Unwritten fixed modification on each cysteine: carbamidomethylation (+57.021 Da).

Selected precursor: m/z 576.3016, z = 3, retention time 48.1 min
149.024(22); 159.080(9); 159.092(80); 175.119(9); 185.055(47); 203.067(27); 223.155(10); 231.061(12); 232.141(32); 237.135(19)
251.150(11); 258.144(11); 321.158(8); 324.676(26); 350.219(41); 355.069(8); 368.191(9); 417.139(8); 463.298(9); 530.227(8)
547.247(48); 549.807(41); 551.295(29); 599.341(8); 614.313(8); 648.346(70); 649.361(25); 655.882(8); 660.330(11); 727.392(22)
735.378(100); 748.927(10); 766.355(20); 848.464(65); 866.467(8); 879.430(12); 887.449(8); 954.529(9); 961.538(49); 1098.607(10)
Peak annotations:
- y1 +R, 175.12
- y4 +NVY, 551.30
- y5 +P, 648.35
- y5 2+, 324.68
- y6 +S, 735.38
- y6 2+, 368.19
- y7 +I, 848.46
- y8 +L, 961.54
- y9 +H, 1098.61
- y9 2+, 549.81
- y10 2+ +V, 599.34
- y11 2+ +L, 655.88
- y12 2+ +W, 748.93
- b2 +DD, 231.06
- b3 +W, 417.14
- b4 +L, 530.23
- b6 +VH, 766.36
- b7 +L, 879.43
- y2-NH3, 321.16
- a2, 203.07
- HL-CO internal, 223.16
- VH internal, 237.14
- HL internal, 251.15
- LVH internal, 350.22
- imm(W), 159.09
Shortlist:
1) DDWLVHLISPNVYR (secure, 99%)
Calculated monoisotopic mass: 1725.8839 Da; Error: -0.5 ppm; Bonds covered: 10 of 13; Protein: Prostaglandin E synthase 2 (PTGES2, Q9H7Z7); Protein positions: 239-252; Organism: Homo sapiens

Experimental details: In terms of species, the sample is from Homo sapiens. Conditions of this sample: run type: fraction series; strain: Hep3B; material: cells; health: hepatocellular carcinoma; method: Q Exactive, data-dependent LC-MS/MS; fraction: fraction 15. Dissociation method: HCD.